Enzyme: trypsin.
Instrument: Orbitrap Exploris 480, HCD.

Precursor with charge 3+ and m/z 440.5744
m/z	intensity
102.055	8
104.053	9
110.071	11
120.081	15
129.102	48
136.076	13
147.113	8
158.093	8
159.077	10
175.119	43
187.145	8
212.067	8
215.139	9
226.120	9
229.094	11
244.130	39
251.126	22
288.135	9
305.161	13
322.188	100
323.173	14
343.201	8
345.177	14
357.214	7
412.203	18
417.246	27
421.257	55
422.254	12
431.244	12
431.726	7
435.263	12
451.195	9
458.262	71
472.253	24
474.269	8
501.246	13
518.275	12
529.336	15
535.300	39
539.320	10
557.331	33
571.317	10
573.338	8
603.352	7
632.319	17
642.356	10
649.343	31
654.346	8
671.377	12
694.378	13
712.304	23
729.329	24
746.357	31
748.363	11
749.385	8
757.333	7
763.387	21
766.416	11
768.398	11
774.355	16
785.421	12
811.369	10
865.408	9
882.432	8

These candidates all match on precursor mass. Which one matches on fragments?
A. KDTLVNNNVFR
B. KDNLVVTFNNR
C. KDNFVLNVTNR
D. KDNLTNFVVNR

Option A.

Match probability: 0.99
Assignments:
y(1)	175.119
y(2)	322.188
y(3)	421.257
y(4)	535.300
y(5)	649.343
y(6)	763.387
b(2)	244.130
b(3)	345.177
b(4)	458.262
b(5)	557.331
b(6)	671.377
b(7)	785.421
y(1)-NH3	158.093
y(2)-NH3	305.161
y(4)-NH3	518.275
y(5)-NH3	632.319
y(6)-NH3	746.357
b(2)-H2O	226.120
b(5)-H2O	539.320
b(6)-NH3	654.346
b(7)-NH3	768.398
b(8)-NH3	882.432
a(5)	529.336
TL-CO internal	187.145
TL internal	215.139
NN internal	229.094
imm(F)	120.081